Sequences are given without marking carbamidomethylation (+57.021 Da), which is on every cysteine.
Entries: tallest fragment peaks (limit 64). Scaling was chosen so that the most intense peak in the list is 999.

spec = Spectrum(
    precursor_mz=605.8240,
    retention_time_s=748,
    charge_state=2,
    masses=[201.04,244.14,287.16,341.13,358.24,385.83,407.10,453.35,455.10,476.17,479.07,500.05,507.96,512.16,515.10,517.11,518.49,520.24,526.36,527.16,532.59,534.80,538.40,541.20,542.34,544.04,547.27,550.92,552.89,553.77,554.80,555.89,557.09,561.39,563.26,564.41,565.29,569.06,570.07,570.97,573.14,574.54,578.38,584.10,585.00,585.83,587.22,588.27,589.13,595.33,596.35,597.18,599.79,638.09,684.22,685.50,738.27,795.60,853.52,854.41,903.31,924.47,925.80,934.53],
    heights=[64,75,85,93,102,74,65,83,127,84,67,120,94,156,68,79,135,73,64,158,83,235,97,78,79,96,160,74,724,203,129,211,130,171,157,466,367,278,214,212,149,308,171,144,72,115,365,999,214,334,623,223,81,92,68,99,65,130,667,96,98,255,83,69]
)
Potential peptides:
1. TGQAPAPDTKPK [99%]
Chemical formula: C52H87N15O18; Error: -1.6 ppm; Share of listed intensity explained: 31%; Residues whose order the peaks leave open: T1-Q3, T9-K10, P11-K12
Identified fragments:
244.14	y_2
588.27	y_5
685.50	y_6
853.52	y_8
924.47	y_9
287.16	b_3
358.24	b_4
455.10	b_5
526.36	b_6
738.27	b_8
341.13	b_4-NH3
596.35	precursor-H2O²⁺
589.13	y_5 13C
854.41	y_8 13C

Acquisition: The proteins underwent trypsin digestion. Fragmentation: CID. Low-resolution MS/MS; allow 0.5 m/z on fragment masses.